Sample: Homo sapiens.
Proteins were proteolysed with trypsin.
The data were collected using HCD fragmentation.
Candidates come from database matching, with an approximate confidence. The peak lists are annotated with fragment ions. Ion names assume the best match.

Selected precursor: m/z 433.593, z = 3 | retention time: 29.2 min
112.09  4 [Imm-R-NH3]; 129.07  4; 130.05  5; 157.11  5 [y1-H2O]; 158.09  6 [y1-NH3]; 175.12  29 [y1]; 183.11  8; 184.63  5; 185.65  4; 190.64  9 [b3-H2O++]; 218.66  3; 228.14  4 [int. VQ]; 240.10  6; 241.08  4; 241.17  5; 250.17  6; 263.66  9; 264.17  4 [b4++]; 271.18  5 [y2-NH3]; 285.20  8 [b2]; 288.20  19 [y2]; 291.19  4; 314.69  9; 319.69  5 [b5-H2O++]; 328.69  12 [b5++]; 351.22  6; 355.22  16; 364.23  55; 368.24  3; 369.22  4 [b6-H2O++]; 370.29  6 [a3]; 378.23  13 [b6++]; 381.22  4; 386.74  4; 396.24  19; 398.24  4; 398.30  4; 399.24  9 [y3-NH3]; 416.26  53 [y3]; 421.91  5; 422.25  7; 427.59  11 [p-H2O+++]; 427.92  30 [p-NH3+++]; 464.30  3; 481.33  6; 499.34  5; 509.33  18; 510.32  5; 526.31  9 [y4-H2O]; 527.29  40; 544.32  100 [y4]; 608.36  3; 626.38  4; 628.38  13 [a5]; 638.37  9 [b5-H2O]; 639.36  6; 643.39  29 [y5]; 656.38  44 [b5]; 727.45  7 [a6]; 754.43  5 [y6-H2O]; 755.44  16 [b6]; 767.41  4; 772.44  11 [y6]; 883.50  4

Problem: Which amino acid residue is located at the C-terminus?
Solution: Arginine, written R.

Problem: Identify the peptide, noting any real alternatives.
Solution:
1. RKLEEVQQLR (99%)

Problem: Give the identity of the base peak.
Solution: It is y4 at m/z 544.32: the last 4 residues (QQLR), charge 1+.

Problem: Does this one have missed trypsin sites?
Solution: missed=2; after R1 and K2.